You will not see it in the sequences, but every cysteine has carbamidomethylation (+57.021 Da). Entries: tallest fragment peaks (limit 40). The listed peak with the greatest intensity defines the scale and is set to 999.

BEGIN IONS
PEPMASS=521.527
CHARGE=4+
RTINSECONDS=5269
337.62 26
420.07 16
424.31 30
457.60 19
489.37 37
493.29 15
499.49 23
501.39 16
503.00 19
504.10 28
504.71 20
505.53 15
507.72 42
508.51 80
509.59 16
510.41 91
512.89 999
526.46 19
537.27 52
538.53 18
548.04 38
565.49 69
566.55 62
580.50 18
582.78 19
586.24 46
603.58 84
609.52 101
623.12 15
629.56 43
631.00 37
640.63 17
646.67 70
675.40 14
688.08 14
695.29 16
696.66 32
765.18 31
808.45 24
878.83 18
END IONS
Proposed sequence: EKEYYLKDIINHLNYK (99%)
Calculated mass: 2082.0786 Da
Bond coverage: 6 of 15
Protein match: Transcriptional regulator SarA (sarA, A6QES8)
Location: 48-63
Protein's organism: Staphylococcus aureus
Observed mass: 2082.079 Da
Residues whose order the peaks leave open: E1-K2, E3-L6, I9-H12, N14-K16
Peaks accounted for: 424.31 is y3, 537.27 is y4, 507.72 is y8 2+, 565.49 is y9 2+, 629.56 is y10 2+, 609.52 is y14 3+, 603.58 is y14-H2O 3+, 808.45 is b6-H2O, 510.41 is b12-H2O 3+

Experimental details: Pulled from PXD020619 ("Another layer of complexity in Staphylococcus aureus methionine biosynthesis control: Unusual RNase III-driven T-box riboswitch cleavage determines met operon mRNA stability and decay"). The sample is from Staphylococcus aureus subsp. aureus str. Newman. Recorded for this sample: strain: Newman; material: cells; medium: chemically defined medium without methionine; treatment: methionine addition after methionine deprivation; dose: 10 mM methionine; time: 240 min after methionine addition; method: Orbitrap Elite, label-free. The digesting enzyme was trypsin. The experiment used CID for fragmentation. The fragment scans are low resolution (about ±0.5 m/z).